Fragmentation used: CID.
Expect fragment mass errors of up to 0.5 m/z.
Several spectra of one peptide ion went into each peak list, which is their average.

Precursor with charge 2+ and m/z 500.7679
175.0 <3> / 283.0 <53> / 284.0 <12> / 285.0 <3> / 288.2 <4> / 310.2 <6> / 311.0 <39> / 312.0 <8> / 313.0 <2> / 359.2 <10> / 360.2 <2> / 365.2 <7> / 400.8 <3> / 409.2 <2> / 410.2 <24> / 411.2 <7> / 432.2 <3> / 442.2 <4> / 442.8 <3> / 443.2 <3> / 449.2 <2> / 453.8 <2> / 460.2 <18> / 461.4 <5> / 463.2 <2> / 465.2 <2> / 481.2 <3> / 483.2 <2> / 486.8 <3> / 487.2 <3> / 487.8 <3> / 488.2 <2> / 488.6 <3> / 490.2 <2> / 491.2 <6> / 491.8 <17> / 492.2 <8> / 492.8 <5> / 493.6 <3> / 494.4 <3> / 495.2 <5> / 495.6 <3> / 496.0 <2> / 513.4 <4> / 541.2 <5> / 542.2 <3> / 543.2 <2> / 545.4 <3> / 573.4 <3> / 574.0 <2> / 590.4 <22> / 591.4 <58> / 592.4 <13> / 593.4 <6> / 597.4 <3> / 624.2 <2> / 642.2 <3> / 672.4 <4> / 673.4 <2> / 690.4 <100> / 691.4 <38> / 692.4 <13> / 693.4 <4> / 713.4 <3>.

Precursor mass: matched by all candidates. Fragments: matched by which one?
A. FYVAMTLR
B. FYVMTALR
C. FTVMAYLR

FYVMTALR, listed as B.

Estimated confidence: confident, 99%
Fragment matches: [(175.0, "y1"), (288.2, "y2"), (359.2, "y3"), (460.2, "y4"), (591.4, "y5"), (690.4, "y6"), (311.0, "b2"), (410.2, "b3"), (541.2, "b4"), (642.2, "b5"), (442.2, "y4-H2O"), (672.4, "y6-H2O"), (624.2, "b5-H2O"), (283.0, "a2"), (491.8, "parent-H2O²⁺"), (360.2, "y3 13C"), (411.2, "b3 13C"), (461.4, "y4 13C"), (592.4, "y5 13C"), (691.4, "y6 13C")]